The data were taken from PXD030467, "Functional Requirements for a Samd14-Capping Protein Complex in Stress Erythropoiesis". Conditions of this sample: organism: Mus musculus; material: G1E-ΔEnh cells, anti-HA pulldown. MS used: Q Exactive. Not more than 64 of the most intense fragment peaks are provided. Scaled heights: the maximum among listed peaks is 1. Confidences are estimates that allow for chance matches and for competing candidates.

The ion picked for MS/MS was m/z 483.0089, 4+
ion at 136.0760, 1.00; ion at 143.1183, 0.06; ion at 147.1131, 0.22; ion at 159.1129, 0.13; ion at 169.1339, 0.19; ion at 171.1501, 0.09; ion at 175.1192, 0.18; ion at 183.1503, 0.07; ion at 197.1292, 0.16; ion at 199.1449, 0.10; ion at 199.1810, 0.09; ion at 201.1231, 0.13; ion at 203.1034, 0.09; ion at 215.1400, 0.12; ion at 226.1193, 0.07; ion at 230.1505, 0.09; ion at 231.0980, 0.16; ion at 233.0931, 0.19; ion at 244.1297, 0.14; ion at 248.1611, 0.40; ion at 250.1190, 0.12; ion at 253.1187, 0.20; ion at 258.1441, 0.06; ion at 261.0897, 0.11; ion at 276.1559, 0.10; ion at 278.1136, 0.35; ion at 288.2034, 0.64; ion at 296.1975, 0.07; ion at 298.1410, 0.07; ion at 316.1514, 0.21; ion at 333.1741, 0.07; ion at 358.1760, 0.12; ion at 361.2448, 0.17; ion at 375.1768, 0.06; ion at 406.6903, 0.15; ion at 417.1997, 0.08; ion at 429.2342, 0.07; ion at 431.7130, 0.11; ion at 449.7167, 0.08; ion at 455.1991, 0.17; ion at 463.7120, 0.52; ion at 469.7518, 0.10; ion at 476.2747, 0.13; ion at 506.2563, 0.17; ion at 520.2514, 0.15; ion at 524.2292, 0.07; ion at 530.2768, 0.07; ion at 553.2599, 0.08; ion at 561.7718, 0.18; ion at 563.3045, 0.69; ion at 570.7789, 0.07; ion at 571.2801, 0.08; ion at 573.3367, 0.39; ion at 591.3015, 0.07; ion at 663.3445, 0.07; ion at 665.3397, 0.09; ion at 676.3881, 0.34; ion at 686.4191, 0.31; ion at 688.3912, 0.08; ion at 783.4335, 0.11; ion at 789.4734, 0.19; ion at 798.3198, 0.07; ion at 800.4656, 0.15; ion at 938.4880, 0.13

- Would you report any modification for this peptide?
  Affirmative: deamidation on N2 and oxidation on M8.

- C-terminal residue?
  K = lysine.

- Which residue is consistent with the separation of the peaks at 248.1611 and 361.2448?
  A residue mass of 113.0841, that of leucine or isoleucine (L/I), matches the observed gap of 113.0837.

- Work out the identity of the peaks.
  - y1 +K, 147.1131
- y2 +T, 248.1611
- y3 +I, 361.2448
- y4 +D, 476.2747
- y5 +S, 563.3045
- y6 +L, 676.3881
- y7 +L, 789.4734
- b2 +KN[Deamidated], 244.1297
- b4 +GG, 358.1760
- b7 +LGH, 665.3397
- b7^2, 333.1741
- b8^2 +M[Oxidation], 406.6903
- b9^2 +N, 463.7120
- b10^2 +I, 520.2514
- b11^2 +T, 570.7789
- y2-18, 230.1505
- b2-18, 226.1193
- b9-17^2, 455.1991
- b11-18^2, 561.7718
- internal LSD-18, 298.1410
- internal LSD, 316.1514
- internal M[Oxidation]NI, 375.1768
- internal SDIT, 417.1997
- internal LLSD, 429.2342
- b11^2 isotope, 571.2801

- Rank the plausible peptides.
  KN[Deamidated]GGLGHM[Oxidation]NITLLSDITK
Certainty: very strong

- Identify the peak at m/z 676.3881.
  The peak at m/z 676.3881 comes from y6, that is, the last 6 residues (LSDITK), charge 1+.

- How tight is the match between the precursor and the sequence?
  Referenced to the computed m/z of 483.0082, the error is +1.4 ppm.

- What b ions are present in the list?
  b2, b4, b7, b8, b9, b10 and b11.